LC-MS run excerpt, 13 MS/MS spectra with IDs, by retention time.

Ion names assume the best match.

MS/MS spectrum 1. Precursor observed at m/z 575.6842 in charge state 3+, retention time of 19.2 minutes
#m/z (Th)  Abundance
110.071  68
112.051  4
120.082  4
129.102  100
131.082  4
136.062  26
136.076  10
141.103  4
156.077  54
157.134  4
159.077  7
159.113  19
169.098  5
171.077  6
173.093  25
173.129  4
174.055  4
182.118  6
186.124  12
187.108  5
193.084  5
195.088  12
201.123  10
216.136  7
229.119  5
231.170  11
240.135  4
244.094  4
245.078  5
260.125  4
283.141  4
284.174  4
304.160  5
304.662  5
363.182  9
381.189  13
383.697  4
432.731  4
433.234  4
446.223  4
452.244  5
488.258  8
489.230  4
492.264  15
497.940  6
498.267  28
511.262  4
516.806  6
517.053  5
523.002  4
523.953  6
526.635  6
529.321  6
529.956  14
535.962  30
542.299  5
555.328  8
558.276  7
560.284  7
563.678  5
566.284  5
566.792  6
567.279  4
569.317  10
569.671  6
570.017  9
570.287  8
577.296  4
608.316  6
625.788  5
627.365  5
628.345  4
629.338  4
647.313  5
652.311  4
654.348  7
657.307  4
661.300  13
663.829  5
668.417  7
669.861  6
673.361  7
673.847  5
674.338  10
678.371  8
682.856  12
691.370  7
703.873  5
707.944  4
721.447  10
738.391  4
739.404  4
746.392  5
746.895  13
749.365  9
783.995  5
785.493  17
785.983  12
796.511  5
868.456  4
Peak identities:
| m/z | ion |
|---|---|
| 156.077 | y1 |
| 284.174 | y2 |
| 555.328 | y5 |
| 668.417 | y6 |
| 796.511 | y7 |
| 783.995 | y14++ |
| 523.002 | y14+++ |
| 159.077 | b2 |
| 489.230 | b5 |
| 673.361 | b7 |
| 529.321 | b10++ |
| 721.447 | b14++ |
| 785.493 | b15++ |
| 131.082 | a2 |
| 570.017 | precursor-NH3+++ |
| 110.071 | immonium H |
Suggested sequence: ASSKDAIKKKLTGIKH (99%)
Explained intensity: 23%; Neutral mass: 1724.031 Da

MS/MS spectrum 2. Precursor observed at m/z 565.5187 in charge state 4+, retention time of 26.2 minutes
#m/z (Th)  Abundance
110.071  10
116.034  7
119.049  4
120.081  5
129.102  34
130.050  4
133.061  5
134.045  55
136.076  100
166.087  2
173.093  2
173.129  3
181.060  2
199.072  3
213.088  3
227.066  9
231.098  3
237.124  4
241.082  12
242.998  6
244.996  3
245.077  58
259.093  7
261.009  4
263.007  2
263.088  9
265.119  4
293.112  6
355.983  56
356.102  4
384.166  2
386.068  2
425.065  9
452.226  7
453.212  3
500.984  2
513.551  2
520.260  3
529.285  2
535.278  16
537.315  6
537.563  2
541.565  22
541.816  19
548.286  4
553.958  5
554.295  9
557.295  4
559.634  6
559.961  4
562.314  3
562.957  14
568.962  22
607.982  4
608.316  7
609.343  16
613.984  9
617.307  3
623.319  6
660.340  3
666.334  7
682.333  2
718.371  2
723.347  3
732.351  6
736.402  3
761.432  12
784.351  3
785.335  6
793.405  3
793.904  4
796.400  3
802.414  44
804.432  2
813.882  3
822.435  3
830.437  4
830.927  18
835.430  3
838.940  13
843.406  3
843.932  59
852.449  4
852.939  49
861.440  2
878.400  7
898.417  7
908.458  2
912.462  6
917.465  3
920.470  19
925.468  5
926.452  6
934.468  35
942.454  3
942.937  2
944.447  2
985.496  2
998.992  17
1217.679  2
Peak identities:
| m/z | ion |
|---|---|
| 134.045 | y1 |
| 263.088 | y2 |
| 761.432 | b6 |
| 1217.679 | b10 |
| 609.343 | b10++ |
| 802.414 | b14++ |
| 535.278 | b14+++ |
| 852.939 | b15++ |
| 568.962 | b15+++ |
| 934.468 | b16++ |
| 623.319 | b16+++ |
| 998.992 | b17++ |
| 666.334 | b17+++ |
| 116.034 | y1-H2O |
| 245.077 | y2-H2O |
| 793.405 | b14-H2O++ |
| 793.904 | b14-NH3++ |
| 843.932 | b15-H2O++ |
| 925.468 | b16-H2O++ |
| 213.088 | internal-DP |
| 231.098 | internal-EE-CO |
| 237.124 | internal-TY-CO |
| 241.082 | internal-EE-H2O |
| 259.093 | internal-EE |
| 265.119 | internal-TY |
| 293.112 | internal-YE |
| 120.081 | immonium F |
| 136.076 | immonium Y |
Suggested sequence: LKFRTDKGRDPSSDTYEED (90%)
Explained intensity: 56%; Neutral mass: 2258.046 Da

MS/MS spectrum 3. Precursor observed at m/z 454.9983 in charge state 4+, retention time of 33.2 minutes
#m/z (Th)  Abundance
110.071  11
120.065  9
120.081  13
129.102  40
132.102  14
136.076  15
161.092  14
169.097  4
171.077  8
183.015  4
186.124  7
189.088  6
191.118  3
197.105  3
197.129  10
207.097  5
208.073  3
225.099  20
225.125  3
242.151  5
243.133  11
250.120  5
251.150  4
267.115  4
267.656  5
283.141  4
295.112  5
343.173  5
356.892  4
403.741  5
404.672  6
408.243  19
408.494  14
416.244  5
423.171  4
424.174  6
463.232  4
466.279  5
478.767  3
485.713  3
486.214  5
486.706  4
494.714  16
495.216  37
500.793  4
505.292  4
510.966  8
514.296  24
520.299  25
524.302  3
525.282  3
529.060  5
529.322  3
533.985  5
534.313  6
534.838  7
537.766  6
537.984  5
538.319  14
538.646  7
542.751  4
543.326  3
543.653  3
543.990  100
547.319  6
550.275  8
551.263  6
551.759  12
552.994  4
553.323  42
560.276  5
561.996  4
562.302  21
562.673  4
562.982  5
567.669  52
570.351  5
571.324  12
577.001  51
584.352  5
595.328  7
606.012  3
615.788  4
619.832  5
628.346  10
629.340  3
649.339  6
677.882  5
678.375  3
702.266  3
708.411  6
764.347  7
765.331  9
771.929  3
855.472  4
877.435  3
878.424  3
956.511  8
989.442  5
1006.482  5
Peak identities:
| m/z | ion |
|---|---|
| 466.279 | y3 |
| 595.328 | y4 |
| 708.411 | y5 |
| 855.472 | y6 |
| 956.511 | y7 |
| 478.767 | y7++ |
| 571.324 | y9++ |
| 628.346 | y10++ |
| 677.882 | y11++ |
| 186.124 | b2 |
| 463.232 | b4 |
| 562.302 | b5 |
| 619.832 | y10-NH3++ |
| 169.097 | b2-NH3 |
| 283.141 | b3-NH3 |
| 120.081 | immonium F |
| 136.076 | immonium Y |
Suggested sequence: GKNYVNGKTFLEKRY (90%)
Explained intensity: 14%; Neutral mass: 1815.964 Da

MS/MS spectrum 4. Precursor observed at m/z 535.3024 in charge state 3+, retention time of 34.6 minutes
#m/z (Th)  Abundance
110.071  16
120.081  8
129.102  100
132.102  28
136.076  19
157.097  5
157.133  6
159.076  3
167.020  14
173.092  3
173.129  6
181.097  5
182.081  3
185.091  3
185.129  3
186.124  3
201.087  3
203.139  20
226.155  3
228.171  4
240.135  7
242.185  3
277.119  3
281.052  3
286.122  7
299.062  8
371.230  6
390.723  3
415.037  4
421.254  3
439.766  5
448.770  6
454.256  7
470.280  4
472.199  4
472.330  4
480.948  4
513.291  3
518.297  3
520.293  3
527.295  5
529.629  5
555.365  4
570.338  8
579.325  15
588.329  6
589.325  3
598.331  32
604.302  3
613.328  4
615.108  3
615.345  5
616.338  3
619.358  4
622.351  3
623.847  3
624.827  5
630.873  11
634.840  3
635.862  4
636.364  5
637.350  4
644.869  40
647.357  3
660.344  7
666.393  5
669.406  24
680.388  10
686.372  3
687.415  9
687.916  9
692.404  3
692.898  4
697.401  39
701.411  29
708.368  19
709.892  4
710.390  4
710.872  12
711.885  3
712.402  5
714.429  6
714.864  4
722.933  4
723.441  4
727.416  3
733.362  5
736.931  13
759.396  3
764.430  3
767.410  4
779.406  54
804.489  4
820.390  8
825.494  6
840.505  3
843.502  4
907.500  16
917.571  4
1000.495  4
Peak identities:
| m/z | ion |
|---|---|
| 182.081 | y1 |
| 579.325 | y4 |
| 708.368 | y5 |
| 779.406 | y6 |
| 907.500 | y7 |
| 454.256 | y7++ |
| 527.295 | b5 |
| 598.331 | b6 |
| 697.401 | b7 |
| 825.494 | b8 |
| 448.770 | b9++ |
| 513.291 | b10++ |
| 439.766 | b9-H2O++ |
| 570.338 | a6 |
| 669.406 | a7 |
| 529.629 | precursor-NH3+++ |
| 136.076 | immonium Y |
Suggested sequence: PRVSSAVKAELRQY (99%)
Explained intensity: 31%; Neutral mass: 1602.885 Da

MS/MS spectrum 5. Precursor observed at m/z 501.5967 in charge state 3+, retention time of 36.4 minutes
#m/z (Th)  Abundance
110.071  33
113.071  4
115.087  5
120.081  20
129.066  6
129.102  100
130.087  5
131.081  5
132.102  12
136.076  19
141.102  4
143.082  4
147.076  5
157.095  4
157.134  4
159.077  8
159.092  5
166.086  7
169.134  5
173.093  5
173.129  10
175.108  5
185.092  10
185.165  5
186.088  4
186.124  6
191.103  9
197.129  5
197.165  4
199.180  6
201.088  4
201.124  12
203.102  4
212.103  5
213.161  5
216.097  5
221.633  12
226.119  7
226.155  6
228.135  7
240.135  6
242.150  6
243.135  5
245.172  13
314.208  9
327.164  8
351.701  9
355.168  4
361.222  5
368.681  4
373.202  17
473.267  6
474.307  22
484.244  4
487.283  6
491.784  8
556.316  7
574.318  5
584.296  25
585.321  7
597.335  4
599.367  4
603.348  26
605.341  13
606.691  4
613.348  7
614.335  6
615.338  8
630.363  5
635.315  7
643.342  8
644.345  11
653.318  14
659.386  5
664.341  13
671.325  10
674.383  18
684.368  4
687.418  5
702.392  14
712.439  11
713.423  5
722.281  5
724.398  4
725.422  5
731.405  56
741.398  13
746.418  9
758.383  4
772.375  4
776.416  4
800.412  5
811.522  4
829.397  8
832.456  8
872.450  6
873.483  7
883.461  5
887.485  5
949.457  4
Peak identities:
| m/z | ion |
|---|---|
| 361.222 | y3 |
| 474.307 | y4 |
| 603.348 | y5 |
| 674.383 | y6 |
| 731.405 | y7 |
| 832.456 | y8 |
| 373.202 | b3 |
| 584.296 | b5 |
| 671.325 | b6 |
| 772.375 | b7 |
| 829.397 | b8 |
| 653.318 | b6-H2O |
| 327.164 | b6-H2O++ |
Suggested sequence: RLCPNSTGAEIRSV (99%)
Explained intensity: 24%; Neutral mass: 1501.768 Da

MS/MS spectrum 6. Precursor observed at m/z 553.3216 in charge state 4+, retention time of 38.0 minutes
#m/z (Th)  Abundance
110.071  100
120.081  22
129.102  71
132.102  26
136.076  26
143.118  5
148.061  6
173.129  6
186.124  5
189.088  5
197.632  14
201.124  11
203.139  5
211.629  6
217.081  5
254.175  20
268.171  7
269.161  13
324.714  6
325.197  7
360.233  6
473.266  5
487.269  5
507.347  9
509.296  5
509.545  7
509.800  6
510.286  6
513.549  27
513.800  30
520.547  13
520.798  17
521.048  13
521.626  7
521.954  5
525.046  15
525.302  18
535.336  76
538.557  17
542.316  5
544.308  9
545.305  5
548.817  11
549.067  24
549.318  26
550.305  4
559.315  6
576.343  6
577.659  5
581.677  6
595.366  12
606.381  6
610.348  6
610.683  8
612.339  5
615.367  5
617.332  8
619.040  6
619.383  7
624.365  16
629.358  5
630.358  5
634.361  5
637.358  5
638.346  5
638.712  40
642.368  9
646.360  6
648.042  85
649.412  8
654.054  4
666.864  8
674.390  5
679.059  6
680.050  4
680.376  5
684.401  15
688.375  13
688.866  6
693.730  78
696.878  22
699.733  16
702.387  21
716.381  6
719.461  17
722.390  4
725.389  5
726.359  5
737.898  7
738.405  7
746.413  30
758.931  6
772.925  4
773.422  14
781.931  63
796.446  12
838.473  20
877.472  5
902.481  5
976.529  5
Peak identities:
| m/z | ion |
|---|---|
| 132.102 | y1 |
| 269.161 | y2 |
| 624.365 | y5 |
| 796.446 | y7 |
| 646.360 | y11++ |
| 696.878 | y12++ |
| 746.413 | y13++ |
| 781.931 | y14++ |
| 521.626 | y14+++ |
| 838.473 | y15++ |
| 559.315 | y15+++ |
| 629.358 | y17+++ |
| 325.197 | b3 |
| 211.629 | b4++ |
| 535.336 | b5 |
| 268.171 | b5++ |
| 324.714 | b6++ |
| 719.461 | b7 |
| 360.233 | b7++ |
| 595.366 | b11++ |
| 581.677 | b16+++ |
| 648.042 | b18+++ |
| 693.730 | b19+++ |
| 737.898 | y13-NH3++ |
| 772.925 | y14-H2O++ |
| 773.422 | y14-NH3++ |
| 548.817 | precursor-H2O++++ |
| 549.067 | precursor-NH3++++ |
| 173.129 | internal-VT-CO |
| 201.124 | internal-VT |
| 110.071 | immonium H |
| 549.318 | precursor-NH3++++ isotope |
| 738.405 | y13-NH3++ isotope |
Suggested sequence: PRAPIIAVTRNPQTARQAHL (99%)
Explained intensity: 52%; Neutral mass: 2209.257 Da

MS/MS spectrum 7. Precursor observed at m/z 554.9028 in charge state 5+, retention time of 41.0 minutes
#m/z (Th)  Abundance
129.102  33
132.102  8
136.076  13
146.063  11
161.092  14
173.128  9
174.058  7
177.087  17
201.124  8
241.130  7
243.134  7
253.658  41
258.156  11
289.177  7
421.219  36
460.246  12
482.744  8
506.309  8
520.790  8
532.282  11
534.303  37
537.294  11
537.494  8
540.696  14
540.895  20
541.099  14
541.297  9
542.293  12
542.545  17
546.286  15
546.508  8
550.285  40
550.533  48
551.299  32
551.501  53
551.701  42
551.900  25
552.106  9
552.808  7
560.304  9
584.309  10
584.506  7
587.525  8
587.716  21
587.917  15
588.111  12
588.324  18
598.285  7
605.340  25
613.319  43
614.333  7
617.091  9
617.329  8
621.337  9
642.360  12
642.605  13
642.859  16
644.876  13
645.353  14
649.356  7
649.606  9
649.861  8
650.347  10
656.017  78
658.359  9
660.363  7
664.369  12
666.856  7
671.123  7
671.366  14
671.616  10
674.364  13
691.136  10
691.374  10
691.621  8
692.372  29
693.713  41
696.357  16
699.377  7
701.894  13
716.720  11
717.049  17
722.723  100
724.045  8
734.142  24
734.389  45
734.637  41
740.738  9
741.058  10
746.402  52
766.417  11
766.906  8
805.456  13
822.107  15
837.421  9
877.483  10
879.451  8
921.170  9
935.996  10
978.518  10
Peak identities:
| m/z | ion |
|---|---|
| 177.087 | y2 |
| 613.319 | y16+++ |
| 656.017 | y17+++ |
| 693.713 | y18+++ |
| 722.723 | y19+++ |
| 746.402 | y20+++ |
| 258.156 | b2 |
| 421.219 | b3 |
| 534.303 | b4 |
| 605.340 | b5 |
| 692.372 | b6 |
| 805.456 | b7 |
| 537.294 | b13+++ |
| 241.130 | b2-NH3 |
| 674.364 | b6-H2O |
| 506.309 | a4 |
| 551.299 | precursor-H2O^5 |
| 551.501 | precursor-NH3^5 |
| 136.076 | immonium Y |
| 551.701 | precursor-NH3^5 isotope |
| 551.900 | precursor-NH3^5 2nd isotope |
| 552.106 | precursor-NH3^5 3rd isotope |
Suggested sequence: TRYIASLKQRYTQSNGRRPFGISA (90%)
Explained intensity: 41%; Neutral mass: 2769.478 Da

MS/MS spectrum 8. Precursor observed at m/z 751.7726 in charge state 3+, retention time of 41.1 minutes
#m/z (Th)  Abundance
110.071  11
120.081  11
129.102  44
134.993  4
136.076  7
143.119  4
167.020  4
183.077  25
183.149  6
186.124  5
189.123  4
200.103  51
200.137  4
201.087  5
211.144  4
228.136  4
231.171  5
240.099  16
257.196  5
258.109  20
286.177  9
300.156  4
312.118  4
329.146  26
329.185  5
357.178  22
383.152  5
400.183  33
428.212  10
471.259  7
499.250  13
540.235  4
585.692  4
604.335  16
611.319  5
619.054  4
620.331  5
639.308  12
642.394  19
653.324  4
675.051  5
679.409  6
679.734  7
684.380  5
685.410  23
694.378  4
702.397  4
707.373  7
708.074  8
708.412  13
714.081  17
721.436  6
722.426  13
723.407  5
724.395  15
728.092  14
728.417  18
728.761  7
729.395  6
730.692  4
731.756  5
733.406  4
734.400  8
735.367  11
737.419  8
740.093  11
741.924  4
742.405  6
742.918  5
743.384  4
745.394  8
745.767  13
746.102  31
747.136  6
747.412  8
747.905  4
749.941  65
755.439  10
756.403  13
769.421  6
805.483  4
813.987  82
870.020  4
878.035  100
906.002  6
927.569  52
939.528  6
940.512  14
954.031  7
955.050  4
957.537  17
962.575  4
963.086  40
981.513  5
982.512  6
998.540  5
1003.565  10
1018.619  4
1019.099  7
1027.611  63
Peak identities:
| m/z | ion |
|---|---|
| 231.171 | y2 |
| 927.569 | y8 |
| 721.436 | y14++ |
| 749.941 | y15++ |
| 813.987 | y16++ |
| 878.035 | y17++ |
| 963.086 | y19++ |
| 642.394 | y19+++ |
| 1027.611 | y20++ |
| 685.410 | y20+++ |
| 728.092 | y21+++ |
| 200.103 | b2 |
| 329.146 | b3 |
| 400.183 | b4 |
| 499.250 | b5 |
| 755.439 | b7 |
| 741.924 | b15++ |
| 906.002 | b18++ |
| 805.483 | y16-NH3++ |
| 1019.099 | y20-NH3++ |
| 183.077 | b2-NH3 |
| 312.118 | b3-NH3 |
| 383.152 | b4-NH3 |
| 733.406 | b15-NH3++ |
| 954.031 | b19-NH3++ |
| 1003.565 | b20-NH3++ |
| 471.259 | a5 |
| 745.767 | precursor-H2O+++ |
| 746.102 | precursor-NH3+++ |
| 186.124 | internal-KG |
| 201.087 | internal-EA |
| 228.136 | internal-AVG |
| 240.099 | internal-QE-H2O |
| 257.196 | internal-KK |
| 258.109 | internal-QE |
| 300.156 | internal-EAV |
| 329.185 | internal-TAVG |
| 428.212 | internal-QEAV |
Suggested sequence: AQEAVKKGSTAVGVRGRDIVVL (99%)
Explained intensity: 62%; Neutral mass: 2252.296 Da

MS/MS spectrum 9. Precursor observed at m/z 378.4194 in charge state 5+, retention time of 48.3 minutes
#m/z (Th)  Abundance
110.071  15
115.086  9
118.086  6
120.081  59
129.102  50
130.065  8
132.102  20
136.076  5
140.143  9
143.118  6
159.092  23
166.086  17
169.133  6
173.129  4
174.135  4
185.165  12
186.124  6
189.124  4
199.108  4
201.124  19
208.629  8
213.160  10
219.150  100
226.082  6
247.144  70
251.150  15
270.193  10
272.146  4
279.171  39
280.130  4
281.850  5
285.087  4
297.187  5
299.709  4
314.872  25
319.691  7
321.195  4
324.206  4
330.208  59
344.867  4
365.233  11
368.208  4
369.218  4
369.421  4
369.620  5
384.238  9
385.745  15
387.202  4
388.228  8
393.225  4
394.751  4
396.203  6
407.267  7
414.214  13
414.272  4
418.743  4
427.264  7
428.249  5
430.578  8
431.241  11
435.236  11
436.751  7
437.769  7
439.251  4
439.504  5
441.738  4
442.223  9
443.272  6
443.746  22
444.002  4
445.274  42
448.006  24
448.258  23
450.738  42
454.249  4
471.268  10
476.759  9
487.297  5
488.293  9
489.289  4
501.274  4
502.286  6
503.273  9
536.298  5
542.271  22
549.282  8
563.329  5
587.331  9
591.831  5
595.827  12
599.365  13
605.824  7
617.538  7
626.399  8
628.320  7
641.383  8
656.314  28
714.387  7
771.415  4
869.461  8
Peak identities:
| m/z | ion |
|---|---|
| 118.086 | y1 |
| 563.329 | y5 |
| 330.208 | y8+++ |
| 430.578 | y10+++ |
| 502.286 | y12+++ |
| 270.193 | b2 |
| 384.238 | b3 |
| 471.268 | b4 |
| 599.365 | b5 |
| 393.225 | b6++ |
| 450.738 | b7++ |
| 201.124 | y2-H2O |
| 442.223 | b7-NH3++ |
| 443.272 | a4 |
| 159.092 | immonium W |
Suggested sequence: RLNSKWDLRRLCKTV (99%)
Explained intensity: 19%; Neutral mass: 1887.061 Da

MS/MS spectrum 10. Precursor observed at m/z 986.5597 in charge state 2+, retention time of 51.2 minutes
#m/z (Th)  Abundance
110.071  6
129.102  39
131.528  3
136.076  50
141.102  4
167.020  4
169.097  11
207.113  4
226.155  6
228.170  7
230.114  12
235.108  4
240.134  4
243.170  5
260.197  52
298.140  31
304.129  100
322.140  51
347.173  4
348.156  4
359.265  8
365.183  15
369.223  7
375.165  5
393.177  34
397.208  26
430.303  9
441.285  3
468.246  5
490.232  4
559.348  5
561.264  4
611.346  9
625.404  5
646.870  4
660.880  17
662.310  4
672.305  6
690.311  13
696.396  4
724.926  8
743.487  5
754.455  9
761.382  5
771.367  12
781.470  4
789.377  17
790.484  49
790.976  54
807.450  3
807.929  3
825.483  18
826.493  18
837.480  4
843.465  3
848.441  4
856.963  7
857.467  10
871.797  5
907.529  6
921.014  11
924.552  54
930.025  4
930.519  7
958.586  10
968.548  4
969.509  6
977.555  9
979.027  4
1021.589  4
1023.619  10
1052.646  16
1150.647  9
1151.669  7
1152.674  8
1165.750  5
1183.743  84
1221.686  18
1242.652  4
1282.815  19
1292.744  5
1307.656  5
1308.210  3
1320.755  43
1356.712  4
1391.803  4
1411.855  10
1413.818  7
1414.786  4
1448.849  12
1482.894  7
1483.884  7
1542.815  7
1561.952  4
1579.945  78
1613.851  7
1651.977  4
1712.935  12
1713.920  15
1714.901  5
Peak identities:
| m/z | ion |
|---|---|
| 260.197 | y2 |
| 359.265 | y3 |
| 430.303 | y4 |
| 559.348 | y5 |
| 958.586 | y9 |
| 1183.743 | y11 |
| 1282.815 | y12 |
| 1411.855 | y13 |
| 1482.894 | y14 |
| 1579.945 | y15 |
| 790.484 | y15++ |
| 907.529 | y17++ |
| 322.140 | b3 |
| 393.177 | b4 |
| 490.232 | b5 |
| 561.264 | b6 |
| 690.311 | b7 |
| 789.377 | b8 |
| 1542.815 | b15 |
| 1613.851 | b16 |
| 1712.935 | b17 |
| 856.963 | b17++ |
| 921.014 | b18++ |
| 243.170 | y2-NH3 |
| 1561.952 | y15-H2O |
| 781.470 | y15-H2O++ |
| 304.129 | b3-H2O |
| 375.165 | b4-H2O |
| 672.305 | b7-H2O |
| 771.367 | b8-H2O |
| 848.441 | b17-NH3++ |
| 365.183 | a4 |
| 761.382 | a8 |
| 977.555 | precursor-H2O++ |
| 141.102 | internal-AP-CO |
| 169.097 | internal-AP |
| 207.113 | internal-YA-CO |
| 226.155 | internal-PK |
| 228.170 | internal-VK |
| 235.108 | internal-YA |
| 240.134 | internal-APA |
| 298.140 | internal-PAE |
| 397.208 | internal-PAEV |
| 441.285 | internal-PKSK |
| 625.404 | internal-PKSKAL |
| 136.076 | immonium Y |
| 857.467 | b17++ isotope |
| 1483.884 | y14 isotope |
Suggested sequence: GTYAPAEVPKSKALEAVKL (99%)
Explained intensity: 62%; Neutral mass: 1971.105 Da

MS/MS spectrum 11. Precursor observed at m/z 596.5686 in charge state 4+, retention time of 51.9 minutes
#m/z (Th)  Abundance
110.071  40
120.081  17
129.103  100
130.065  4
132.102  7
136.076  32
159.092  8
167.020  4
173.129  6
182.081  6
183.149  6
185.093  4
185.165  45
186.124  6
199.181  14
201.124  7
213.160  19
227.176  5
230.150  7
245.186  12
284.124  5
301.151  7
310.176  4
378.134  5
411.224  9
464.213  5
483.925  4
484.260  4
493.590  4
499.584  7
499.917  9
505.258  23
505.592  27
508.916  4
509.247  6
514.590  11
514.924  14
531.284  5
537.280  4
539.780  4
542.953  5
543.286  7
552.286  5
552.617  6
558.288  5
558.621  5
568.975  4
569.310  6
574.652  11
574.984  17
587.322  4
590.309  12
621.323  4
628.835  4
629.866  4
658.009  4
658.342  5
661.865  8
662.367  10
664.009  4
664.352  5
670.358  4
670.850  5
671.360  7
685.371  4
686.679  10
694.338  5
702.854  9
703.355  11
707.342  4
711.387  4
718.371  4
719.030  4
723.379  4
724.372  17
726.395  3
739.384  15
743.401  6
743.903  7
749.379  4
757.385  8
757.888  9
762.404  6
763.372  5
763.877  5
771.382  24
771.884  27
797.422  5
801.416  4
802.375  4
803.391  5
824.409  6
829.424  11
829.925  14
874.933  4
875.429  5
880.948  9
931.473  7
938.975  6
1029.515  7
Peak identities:
| m/z | ion |
|---|---|
| 182.081 | y1 |
| 310.176 | y2 |
| 411.224 | y3 |
| 1029.515 | y17++ |
| 686.679 | y17+++ |
| 724.372 | y18+++ |
| 213.160 | b2 |
| 661.865 | b12-H2O++ |
| 726.395 | b13-NH3++ |
| 185.165 | a2 |
| 120.081 | immonium F |
| 136.076 | immonium Y |
| 662.367 | b12-H2O++ isotope |
Suggested sequence: VLLSNEEDRKVGKLFEDTKY (90%)
Explained intensity: 20%; Neutral mass: 2382.245 Da

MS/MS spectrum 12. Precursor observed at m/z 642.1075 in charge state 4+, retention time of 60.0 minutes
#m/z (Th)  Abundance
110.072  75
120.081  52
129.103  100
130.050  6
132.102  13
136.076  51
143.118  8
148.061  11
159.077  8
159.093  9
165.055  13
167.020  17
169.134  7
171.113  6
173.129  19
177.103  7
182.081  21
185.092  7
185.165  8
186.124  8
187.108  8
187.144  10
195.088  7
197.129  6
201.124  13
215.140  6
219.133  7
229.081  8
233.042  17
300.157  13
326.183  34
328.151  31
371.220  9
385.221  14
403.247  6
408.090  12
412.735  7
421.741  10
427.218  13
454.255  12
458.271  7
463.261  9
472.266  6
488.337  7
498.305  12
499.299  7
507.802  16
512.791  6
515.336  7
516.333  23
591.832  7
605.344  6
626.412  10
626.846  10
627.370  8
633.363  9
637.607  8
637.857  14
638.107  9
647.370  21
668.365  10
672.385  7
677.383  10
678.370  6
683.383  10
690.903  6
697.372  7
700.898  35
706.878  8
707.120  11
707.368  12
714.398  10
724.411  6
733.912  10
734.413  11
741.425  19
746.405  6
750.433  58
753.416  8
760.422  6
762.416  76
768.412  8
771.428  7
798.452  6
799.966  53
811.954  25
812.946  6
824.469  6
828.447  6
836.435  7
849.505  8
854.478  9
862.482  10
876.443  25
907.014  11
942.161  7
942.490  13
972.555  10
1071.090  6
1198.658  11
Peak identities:
| m/z | ion |
|---|---|
| 132.102 | y1 |
| 326.183 | y3 |
| 768.412 | y7 |
| 626.846 | y11++ |
| 683.383 | y12++ |
| 733.912 | y13++ |
| 762.416 | y14++ |
| 811.954 | y15++ |
| 862.482 | y16++ |
| 385.221 | b3 |
| 498.305 | b4 |
| 741.425 | b6 |
| 371.220 | b6++ |
| 421.741 | b7++ |
| 472.266 | b8++ |
| 700.898 | b13++ |
| 1071.090 | b19++ |
| 714.398 | b19+++ |
| 171.113 | y2-H2O |
| 753.416 | y14-H2O++ |
| 724.411 | b6-NH3 |
| 824.469 | b7-H2O |
| 412.735 | b7-H2O++ |
| 463.261 | b8-H2O++ |
| 512.791 | b9-H2O++ |
| 591.832 | b11-H2O++ |
| 637.607 | precursor-H2O++++ |
| 637.857 | precursor-NH3++++ |
| 499.299 | internal-QRIT |
| 110.072 | immonium H |
| 638.107 | precursor-NH3++++ isotope |
| 734.413 | y13++ isotope |
Suggested sequence: LRDIKDTTVGTLSQRITNQVHGL (99%)
Explained intensity: 34%; Neutral mass: 2564.401 Da

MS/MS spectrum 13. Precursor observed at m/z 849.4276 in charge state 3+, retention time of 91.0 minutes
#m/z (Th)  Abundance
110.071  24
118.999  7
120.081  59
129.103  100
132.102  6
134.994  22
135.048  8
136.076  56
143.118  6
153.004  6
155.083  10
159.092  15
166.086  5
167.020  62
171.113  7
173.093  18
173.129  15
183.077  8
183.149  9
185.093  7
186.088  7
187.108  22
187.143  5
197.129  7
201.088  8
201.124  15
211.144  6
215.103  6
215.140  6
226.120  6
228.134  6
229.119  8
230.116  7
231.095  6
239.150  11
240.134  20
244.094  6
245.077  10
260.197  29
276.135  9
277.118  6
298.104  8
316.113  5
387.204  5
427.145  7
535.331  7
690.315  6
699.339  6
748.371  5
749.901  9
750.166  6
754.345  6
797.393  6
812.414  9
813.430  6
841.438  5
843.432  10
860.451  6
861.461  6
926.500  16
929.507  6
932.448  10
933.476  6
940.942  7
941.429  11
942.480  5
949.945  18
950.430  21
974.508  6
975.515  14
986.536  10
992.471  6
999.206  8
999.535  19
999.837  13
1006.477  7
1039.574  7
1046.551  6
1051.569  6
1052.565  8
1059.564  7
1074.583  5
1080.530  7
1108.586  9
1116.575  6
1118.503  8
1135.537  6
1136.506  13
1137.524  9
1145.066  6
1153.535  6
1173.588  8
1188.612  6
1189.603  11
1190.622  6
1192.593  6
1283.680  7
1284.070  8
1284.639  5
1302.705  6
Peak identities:
| m/z | ion |
|---|---|
| 132.102 | y1 |
| 260.197 | y2 |
| 535.331 | y4 |
| 926.500 | y7 |
| 1039.574 | y8 |
| 929.507 | y15++ |
| 1051.569 | y17++ |
| 1173.588 | y19++ |
| 201.088 | b2 |
| 316.113 | b3 |
| 1136.506 | b10 |
| 690.315 | b12++ |
| 754.345 | b13++ |
| 949.945 | b16++ |
| 1006.477 | b17++ |
| 183.077 | b2-H2O |
| 298.104 | b3-H2O |
| 427.145 | b4-H2O |
| 1118.503 | b10-H2O |
| 940.942 | b16-H2O++ |
| 941.429 | b16-NH3++ |
| 1135.537 | b19-NH3++ |
| 173.093 | a2 |
| 843.432 | precursor-H2O+++ |
| 120.081 | immonium F |
| 136.076 | immonium Y |
Suggested sequence: EADEMLSRGFKDQIYDIFQKL (99%)
Explained intensity: 30%; Neutral mass: 2545.261 Da

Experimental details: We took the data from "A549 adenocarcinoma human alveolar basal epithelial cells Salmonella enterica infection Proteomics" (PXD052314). Species listed for the study: Escherichia coli and Homo sapiens. A549 cells infected with Salmonella enterica; MAPP proteasome-peptide isolation, proteasome pull-down and whole-cell extract; trypsin digestion for shotgun; label-free LC-MS/MS on Orbitrap Exploris 480. The sample: strain: A549; material: cells. The peptides were not produced by a protease digestion step. Acquisition: HCD on Orbitrap Exploris 480.